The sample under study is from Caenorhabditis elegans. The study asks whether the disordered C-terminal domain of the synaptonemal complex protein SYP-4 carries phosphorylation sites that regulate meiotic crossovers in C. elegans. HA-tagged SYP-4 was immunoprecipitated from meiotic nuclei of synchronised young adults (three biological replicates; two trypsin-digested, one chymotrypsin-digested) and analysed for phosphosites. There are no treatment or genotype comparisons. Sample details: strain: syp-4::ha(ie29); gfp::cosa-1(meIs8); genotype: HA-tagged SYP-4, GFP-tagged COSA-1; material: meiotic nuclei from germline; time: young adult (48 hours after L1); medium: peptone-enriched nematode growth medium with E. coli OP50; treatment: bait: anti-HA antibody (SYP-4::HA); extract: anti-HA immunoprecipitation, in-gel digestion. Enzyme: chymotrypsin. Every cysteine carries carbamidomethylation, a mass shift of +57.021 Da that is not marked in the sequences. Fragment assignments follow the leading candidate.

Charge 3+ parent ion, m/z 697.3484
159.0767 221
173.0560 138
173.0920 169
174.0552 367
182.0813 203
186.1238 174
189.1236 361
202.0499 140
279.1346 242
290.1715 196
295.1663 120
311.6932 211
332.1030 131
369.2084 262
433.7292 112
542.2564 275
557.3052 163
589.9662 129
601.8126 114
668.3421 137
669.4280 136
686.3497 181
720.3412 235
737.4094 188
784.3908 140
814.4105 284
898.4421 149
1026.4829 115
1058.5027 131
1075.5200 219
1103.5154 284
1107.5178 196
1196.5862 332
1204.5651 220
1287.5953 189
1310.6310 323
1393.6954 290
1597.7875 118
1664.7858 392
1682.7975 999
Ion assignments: 182.0813 = y1 | 295.1663 = y2 | 668.3421 = y16+++ | 311.6932 = b5++ | 737.4094 = b6 | 369.2084 = b6++ | 433.7292 = b7++ | 1026.4829 = b8 | 542.2564 = b9++ | 1196.5862 = b10 | 1310.6310 = b11 | 720.3412 = b12++ | 784.3908 = b13++ | 1682.7975 = b14 | 898.4421 = b15++ | 1664.7858 = b14-H2O
Candidate: SRKLHDECGINEKDILY [0.99]
Mods: only the fixed ones
Chemical formula: C89H144N26O30S
Precursor error: -1.4 ppm
Share of listed intensity explained: 47%
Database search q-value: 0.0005